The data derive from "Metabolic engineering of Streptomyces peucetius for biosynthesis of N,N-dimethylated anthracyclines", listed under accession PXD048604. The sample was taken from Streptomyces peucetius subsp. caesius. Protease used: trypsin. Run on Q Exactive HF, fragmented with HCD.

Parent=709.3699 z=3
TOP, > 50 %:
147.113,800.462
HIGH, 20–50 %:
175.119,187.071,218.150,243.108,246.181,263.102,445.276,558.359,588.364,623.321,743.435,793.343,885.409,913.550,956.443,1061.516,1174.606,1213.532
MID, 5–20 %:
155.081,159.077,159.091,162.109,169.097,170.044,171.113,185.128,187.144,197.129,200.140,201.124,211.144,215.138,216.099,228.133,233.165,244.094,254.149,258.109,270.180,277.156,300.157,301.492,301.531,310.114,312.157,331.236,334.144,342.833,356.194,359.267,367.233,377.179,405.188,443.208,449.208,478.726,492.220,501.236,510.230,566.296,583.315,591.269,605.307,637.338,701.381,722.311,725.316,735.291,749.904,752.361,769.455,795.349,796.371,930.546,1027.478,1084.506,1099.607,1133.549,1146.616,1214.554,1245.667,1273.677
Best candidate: GHDVTLFDAAGEIGGQLNIAK, very strong
PTMs: none
Molecular formula: C93H148N26O31
Calculated monoisotopic mass: 2125.0804 Da
Bonds covered: 15 of 20
Explained peaks:
  147.113 y1
  159.077 int(DA-CO)
  171.113 int(IG)
  185.128 int(IA)
  187.071 int(DA)
  187.144 int(TL-CO)
  197.129 int(TL-H2O)
  200.140 y2-H2O
  201.124 y2-NH3
  215.138 int(TL)
  218.150 y2
  228.133 int(LN)
  243.108 int(GGQ)
  258.109 int(DAA)
  263.102 int(FD)
  300.157 int(GEI)
  310.114 b3
  312.157 b6^2
  331.236 y3
  356.194 int(QLN)
  443.208 b8^2
  445.276 y4
  478.726 b9^2
  492.220 b5-H2O
  510.230 b5
  558.359 y5
  605.307 b6-H2O
  623.321 b6
  743.435 y7
  800.462 y8
  885.409 b8
  913.550 y9
  956.443 b9
  1027.478 b10
  1084.506 b11
  1099.607 y11
  1213.532 b12